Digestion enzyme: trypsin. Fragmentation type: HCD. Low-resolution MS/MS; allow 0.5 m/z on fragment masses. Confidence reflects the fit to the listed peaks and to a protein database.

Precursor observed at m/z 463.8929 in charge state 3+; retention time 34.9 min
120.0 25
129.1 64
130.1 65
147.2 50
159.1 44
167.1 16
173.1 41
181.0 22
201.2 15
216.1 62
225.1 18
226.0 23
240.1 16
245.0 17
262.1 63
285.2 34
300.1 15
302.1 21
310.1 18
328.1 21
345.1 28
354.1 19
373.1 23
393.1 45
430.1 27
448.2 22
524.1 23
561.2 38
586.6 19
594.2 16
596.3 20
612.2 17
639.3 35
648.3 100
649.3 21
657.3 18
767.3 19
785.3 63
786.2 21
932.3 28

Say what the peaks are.
mz,ion
147.2,y1 +K
262.1,y2 +D
448.2,y3 +E(cam)
561.2,y4 +L
648.3,y5 +S
785.3,y6 +H
393.1,y6²⁺
932.3,y7 +F
639.3,y10²⁺ +SQE
201.2,b2 +LS
129.1,y1-H2O
130.1,y1-NH3
245.0,y2-NH3
430.1,y3-H2O
173.1,a2
120.0,immonium F
649.3,y5 13C
786.2,y6 13C

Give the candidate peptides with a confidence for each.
{"LSQEFHSLE(cam)DK": "85%"}

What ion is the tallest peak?
m/z 648.3 is due to y5, that is, the last 5 residues (SLEDK), charge 1+.

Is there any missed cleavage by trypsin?
No, none.

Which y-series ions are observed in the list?
y1, y2, y3, y4, y5, y6, y7 and y10.